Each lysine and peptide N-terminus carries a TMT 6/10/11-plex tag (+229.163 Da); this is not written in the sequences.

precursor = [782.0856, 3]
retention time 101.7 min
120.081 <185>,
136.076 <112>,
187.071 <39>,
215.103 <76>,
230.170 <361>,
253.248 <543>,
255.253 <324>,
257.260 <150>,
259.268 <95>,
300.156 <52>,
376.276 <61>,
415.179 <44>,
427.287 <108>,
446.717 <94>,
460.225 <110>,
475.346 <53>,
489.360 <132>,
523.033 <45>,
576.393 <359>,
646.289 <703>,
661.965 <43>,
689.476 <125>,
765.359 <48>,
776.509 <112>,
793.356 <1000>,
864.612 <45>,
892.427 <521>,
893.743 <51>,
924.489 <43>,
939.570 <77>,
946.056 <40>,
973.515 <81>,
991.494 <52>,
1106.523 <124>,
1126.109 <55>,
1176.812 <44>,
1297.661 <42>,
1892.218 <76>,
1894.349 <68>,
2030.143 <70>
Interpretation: DDADFVVDALDYSISKL (prob. 0.99)
PTMs: only the fixed ones
Theoretical neutral mass: 2343.2252 Da
Precursor mass error: +4.2 ppm
Protein's organism: Pisum sativum
Residues the ladder does not order: D1-D2, A3-D4, A9-D11, K16-L17
Interpreted peaks: b5 793.356 | b4 646.289 | b6 892.427 | whole tag 230.170 | y3 576.393 | immonium F 120.081 | y2 489.360 | y4 689.476 | b8 1106.523 | y5 776.509 | immonium Y 136.076 | b2 460.225 | y6 939.570 | internal VD 215.103 | internal DAL 300.156 | b7 991.494 | a5 765.359 | internal DALD 415.179 | internal DA 187.071

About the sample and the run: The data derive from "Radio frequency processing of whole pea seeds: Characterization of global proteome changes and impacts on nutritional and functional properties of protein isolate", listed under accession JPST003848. Source organism: Lathyrus oleraceus subsp. oleraceus. Experimental condition: material: seed protein isolate. Enzyme: trypsin. The instrument in this experiment was Q Exactive.